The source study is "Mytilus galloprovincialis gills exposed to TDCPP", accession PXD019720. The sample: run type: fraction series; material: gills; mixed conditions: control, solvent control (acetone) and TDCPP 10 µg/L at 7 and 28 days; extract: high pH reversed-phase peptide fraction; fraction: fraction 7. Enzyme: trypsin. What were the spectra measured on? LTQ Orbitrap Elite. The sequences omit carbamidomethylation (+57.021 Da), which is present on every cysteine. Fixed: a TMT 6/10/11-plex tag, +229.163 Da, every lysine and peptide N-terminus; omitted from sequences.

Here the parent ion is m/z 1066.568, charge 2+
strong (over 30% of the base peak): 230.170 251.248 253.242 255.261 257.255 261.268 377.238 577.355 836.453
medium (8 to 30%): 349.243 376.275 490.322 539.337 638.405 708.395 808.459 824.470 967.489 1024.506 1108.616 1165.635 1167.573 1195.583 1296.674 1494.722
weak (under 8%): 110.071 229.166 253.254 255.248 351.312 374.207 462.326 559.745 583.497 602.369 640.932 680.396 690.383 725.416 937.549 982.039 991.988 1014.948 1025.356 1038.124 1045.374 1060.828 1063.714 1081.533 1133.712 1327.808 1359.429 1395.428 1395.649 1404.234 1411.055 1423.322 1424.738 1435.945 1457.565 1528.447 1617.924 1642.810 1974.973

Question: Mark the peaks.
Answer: 376.275 y1; 539.337 y2; 638.405 y3; 824.470 y5; 937.549 y6; 1108.616 y8; 1165.635 y9; 1296.674 y10; 1424.738 y11; 1642.810 y13; 377.238 b1; 490.322 b2; 577.355 b3; 708.395 b4; 836.453 b5; 967.489 b6; 1024.506 b7; 1081.533 b8; 1195.583 b9; 1494.722 b12; 690.383 b4-H2O; 349.243 a1; 462.326 a2; 680.396 a4; 808.459 a5; 230.170 whole tag

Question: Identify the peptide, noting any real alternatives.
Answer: FISMQMGGNLGEVYK
Confidence: 99%

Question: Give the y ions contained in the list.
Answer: y1, y2, y3, y5, y6, y8, y9, y10, y11 and y13.